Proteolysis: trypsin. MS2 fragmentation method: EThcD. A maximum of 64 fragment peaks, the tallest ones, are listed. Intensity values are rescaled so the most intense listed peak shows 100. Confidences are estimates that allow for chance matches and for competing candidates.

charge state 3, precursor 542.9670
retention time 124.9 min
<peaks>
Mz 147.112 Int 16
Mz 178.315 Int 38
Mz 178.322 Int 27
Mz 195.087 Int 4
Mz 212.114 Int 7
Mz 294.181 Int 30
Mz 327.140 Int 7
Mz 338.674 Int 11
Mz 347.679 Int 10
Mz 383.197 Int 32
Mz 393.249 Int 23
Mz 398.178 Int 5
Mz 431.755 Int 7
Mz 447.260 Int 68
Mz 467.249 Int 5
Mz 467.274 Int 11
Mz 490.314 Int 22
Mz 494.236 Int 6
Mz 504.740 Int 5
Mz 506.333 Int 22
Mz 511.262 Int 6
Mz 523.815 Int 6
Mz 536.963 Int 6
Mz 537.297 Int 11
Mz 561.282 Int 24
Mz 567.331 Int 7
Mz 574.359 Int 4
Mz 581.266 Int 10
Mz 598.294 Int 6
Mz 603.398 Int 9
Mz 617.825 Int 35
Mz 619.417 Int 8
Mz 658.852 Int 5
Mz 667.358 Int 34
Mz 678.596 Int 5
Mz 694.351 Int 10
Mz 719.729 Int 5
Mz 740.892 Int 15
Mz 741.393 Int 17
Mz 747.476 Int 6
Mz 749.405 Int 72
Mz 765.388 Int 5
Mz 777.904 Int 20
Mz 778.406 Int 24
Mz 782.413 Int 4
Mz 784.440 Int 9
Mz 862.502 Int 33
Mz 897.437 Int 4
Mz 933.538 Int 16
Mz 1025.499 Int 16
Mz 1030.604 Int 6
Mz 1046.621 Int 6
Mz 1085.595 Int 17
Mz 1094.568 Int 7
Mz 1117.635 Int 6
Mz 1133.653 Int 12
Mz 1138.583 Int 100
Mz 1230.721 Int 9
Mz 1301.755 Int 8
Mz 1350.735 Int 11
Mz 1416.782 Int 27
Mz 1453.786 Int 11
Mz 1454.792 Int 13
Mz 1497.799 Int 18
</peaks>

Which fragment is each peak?
mz,ion
1138.583,c11
749.405,c14²⁺
617.825,b12²⁺
667.358,b13²⁺
862.502,y7
383.197,b8²⁺
294.181,y2
1416.782,z13
561.282,b11²⁺
393.249,y3
490.314,z4
506.333,y4
1497.799,c14
741.393,b14²⁺ 13C
933.538,y8
147.112,y1
1025.499,c10
740.892,b14²⁺
1133.653,y10
338.674,b7-H2O²⁺
1350.735,c13
467.274,y8²⁺
537.297,precursor-H2O³⁺ 13C
347.679,b7²⁺
694.351,b7
581.266,b6
603.398,z5
1230.721,z11
1301.755,z12
619.417,y5
212.114,c2
567.331,y10²⁺
431.755,y7²⁺
327.140,c3
1117.635,z10
598.294,c6
511.262,c5
747.476,y6
1046.621,y9
536.963,precursor-H2O³⁺
494.236,b5
1030.604,z9
523.815,y9²⁺
765.388,b8
504.740,b10²⁺
398.178,c4
782.413,c8
195.087,b2
897.437,c9

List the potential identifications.
  HGDALSLADQILVFK (confident, 99%)

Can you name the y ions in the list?
y1, y2, y3, y4, y5, y6, y7, y8, y9 and y10.

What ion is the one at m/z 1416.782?
For m/z 1416.782, the assignment is z13: the last 13 residues (DALSLADQILVFK), charge 1+.

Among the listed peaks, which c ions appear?
c2, c3, c4, c5, c6, c8, c9, c10, c11, c13 and c14.

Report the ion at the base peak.
It is c11 at m/z 1138.583: the first 11 residues (HGDALSLADQI), charge 1+.